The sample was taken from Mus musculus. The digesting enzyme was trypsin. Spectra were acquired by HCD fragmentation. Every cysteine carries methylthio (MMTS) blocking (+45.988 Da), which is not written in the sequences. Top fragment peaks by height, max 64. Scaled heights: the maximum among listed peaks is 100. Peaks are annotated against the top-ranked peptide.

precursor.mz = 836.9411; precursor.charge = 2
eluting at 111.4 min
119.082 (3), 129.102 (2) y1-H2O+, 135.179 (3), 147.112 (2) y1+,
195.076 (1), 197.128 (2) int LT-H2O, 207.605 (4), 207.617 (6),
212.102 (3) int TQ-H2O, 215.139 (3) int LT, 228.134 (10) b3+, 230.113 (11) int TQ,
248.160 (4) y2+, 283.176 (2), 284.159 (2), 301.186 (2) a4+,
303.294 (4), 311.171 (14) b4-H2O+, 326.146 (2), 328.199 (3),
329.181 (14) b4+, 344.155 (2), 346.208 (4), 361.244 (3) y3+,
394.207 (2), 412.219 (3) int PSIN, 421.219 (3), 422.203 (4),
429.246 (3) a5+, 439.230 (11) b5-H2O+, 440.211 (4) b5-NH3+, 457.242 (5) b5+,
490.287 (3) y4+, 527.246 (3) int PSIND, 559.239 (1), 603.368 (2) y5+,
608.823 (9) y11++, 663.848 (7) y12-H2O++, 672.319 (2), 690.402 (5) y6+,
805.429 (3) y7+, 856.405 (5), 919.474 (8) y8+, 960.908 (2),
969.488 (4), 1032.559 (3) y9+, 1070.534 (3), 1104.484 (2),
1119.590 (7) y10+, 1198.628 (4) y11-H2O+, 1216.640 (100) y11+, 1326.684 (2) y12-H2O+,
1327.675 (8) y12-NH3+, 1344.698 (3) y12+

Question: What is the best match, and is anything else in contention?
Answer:
1. GGLTQPSINDSLEITK, probability 99%

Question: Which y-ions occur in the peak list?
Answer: y1, y2, y3, y4, y5, y6, y7, y8, y9, y10, y11 and y12.